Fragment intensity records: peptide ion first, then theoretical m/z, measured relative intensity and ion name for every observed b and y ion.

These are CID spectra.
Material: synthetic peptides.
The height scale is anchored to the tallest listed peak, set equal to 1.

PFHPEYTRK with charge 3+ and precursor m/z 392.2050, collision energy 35
147.113, 0.02 = y1
191.597, 0.02 = b3^2
245.128, 0.08 = b2
284.166, 0.23 = y4^2
303.214, 0.02 = y2
304.645, 0.35 = b5^2
348.687, 0.02 = y5^2
382.187, 1.00 = b3
386.177, 0.10 = b6^2
397.214, 0.43 = y6^2
404.262, 0.14 = y3
465.743, 0.36 = y7^2
479.240, 0.01 = b4
514.751, 0.05 = b8^2
539.277, 0.39 = y8^2
567.325, 0.84 = y4
608.283, 0.10 = b5
696.367, 0.20 = y5
793.420, 0.21 = y6

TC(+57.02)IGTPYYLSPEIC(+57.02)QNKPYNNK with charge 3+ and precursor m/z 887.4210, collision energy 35
262.086, 0.02 = b2
375.199, 0.03 = y3
533.239, 0.04 = b5
635.315, 0.02 = y5
752.864, 0.03 = y12^2
796.380, 0.07 = y13^2
852.922, 0.05 = y14^2
934.454, 0.05 = y15^2
1015.986, 0.02 = y16^2
1064.512, 1.00 = y17^2
1115.036, 0.12 = y18^2
1143.547, 0.59 = y19^2
1200.089, 0.51 = y20^2

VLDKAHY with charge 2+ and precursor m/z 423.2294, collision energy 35
182.081, 0.18 = y1
213.160, 0.23 = b2
317.153, 0.08 = y5^2
319.140, 0.12 = y2
328.187, 0.06 = b3
332.692, 0.28 = b6^2
373.695, 0.36 = y6^2
390.177, 0.06 = y3
456.282, 0.01 = b4
518.272, 0.13 = y4
527.319, 0.02 = b5
633.299, 1.00 = y5
664.378, 0.24 = b6
746.383, 0.15 = y6

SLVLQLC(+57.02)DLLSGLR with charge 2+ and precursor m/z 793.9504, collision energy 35
288.203, 0.04 = y2
300.192, 0.18 = b3
345.224, 0.28 = y3
413.276, 0.11 = b4
432.257, 0.80 = y4
523.787, 0.12 = y9^2
541.334, 0.14 = b5
545.341, 0.39 = y5
587.816, 0.05 = y10^2
644.358, 0.40 = y11^2
654.419, 0.31 = b6
658.425, 0.43 = y6
693.892, 0.32 = y12^2
750.434, 0.09 = y13^2
773.452, 0.31 = y7
814.449, 0.08 = b7
929.476, 0.07 = b8
933.482, 1.00 = y8
1042.560, 0.26 = b9
1046.566, 0.75 = y9
1155.644, 0.47 = b10
1174.625, 0.54 = y10
1242.676, 0.31 = b11
1287.709, 0.26 = y11
1299.698, 0.05 = b12
1386.777, 0.03 = y12
1412.782, 0.23 = b13

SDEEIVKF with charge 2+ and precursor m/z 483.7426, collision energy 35
166.086, 0.55 = y1
203.066, 0.12 = b2
253.670, 0.01 = y4^2
294.181, 0.57 = y2
318.192, 0.03 = y5^2
332.109, 0.06 = b3
382.713, 0.05 = y6^2
393.250, 0.24 = y3
401.203, 0.44 = b7^2
440.227, 0.05 = y7^2
461.151, 0.30 = b4
506.334, 0.12 = y4
574.235, 0.29 = b5
635.376, 0.12 = y5
673.304, 1.00 = b6
764.419, 0.18 = y6
801.399, 0.70 = b7

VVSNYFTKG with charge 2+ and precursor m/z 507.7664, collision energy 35
199.144, 0.25 = b2
204.134, 0.03 = y2
286.176, 0.03 = b3
305.182, 0.04 = y3
400.219, 0.02 = b4
408.698, 0.04 = y7^2
452.250, 0.08 = y4
458.232, 0.03 = y8^2
470.250, 0.19 = b8^2
563.282, 0.06 = b5
615.314, 0.04 = y5
710.351, 0.03 = b6
729.357, 0.05 = y6
811.398, 0.06 = b7
816.389, 1.00 = y7
915.457, 0.03 = y8

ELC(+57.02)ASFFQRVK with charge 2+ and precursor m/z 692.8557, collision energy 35
243.134, 0.04 = b2
246.181, 0.04 = y2
402.282, 0.21 = y3
403.165, 0.14 = b3
456.259, 0.12 = y7^2
474.202, 0.02 = b4
491.777, 0.04 = y8^2
530.341, 0.21 = y4
561.234, 0.12 = b5
570.269, 0.06 = b9^2
571.792, 1.00 = y9^2
619.803, 0.06 = b10^2
628.334, 0.40 = y10^2
677.409, 0.47 = y5
708.302, 0.02 = b6
824.478, 0.42 = y6
855.371, 0.05 = b7
911.510, 0.60 = y7
982.547, 0.42 = y8
983.429, 0.23 = b8
1139.530, 0.12 = b9
1142.578, 0.19 = y9
1238.599, 0.20 = b10

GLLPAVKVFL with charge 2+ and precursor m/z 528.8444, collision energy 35
171.113, 0.05 = b2
279.170, 0.06 = y2
284.197, 0.37 = b3
381.250, 0.01 = b4
387.250, 0.67 = y7^2
443.792, 0.29 = y8^2
452.287, 0.02 = b5
463.297, 0.17 = b9^2
500.334, 0.02 = y9^2
506.334, 0.10 = y4
551.355, 0.05 = b6
605.402, 0.02 = y5
676.439, 0.02 = y6
773.492, 1.00 = y7
778.519, 0.07 = b8
886.576, 0.02 = y8
925.587, 0.10 = b9